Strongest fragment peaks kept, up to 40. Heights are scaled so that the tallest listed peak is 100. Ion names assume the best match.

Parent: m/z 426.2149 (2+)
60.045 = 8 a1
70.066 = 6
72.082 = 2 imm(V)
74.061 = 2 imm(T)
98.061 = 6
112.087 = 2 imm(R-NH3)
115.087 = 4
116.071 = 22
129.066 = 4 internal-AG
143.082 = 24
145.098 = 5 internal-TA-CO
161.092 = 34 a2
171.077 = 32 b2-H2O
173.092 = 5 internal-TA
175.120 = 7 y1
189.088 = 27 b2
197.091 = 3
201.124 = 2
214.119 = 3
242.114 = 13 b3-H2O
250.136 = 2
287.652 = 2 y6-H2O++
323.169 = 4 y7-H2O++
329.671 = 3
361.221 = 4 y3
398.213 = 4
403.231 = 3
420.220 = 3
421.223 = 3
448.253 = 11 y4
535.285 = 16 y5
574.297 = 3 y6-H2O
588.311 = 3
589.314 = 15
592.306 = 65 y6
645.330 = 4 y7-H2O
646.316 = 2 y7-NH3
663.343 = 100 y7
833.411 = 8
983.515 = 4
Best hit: STAGSSSVR
How sure: 99%
Modified residues: none | Chemical formula: C32H58N12O15 | Calculated mass: 850.4145 Da | Explained intensity: 75% | Protein: Exocyst complex component 4 (EXOC4, Q96A65) | Organism: Homo sapiens | Precursor neutral mass: 850.415 Da

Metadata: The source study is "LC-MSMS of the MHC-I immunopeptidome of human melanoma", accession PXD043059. Sample: Homo sapiens. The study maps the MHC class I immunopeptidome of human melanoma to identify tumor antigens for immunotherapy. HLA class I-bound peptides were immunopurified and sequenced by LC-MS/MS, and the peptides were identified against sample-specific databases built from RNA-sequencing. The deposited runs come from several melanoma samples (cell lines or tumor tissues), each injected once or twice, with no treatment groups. Conditions of this sample: extract: MHC class I immunoprecipitated peptides. No protease step here; the peptides were measured undigested. The data come from orbitrap.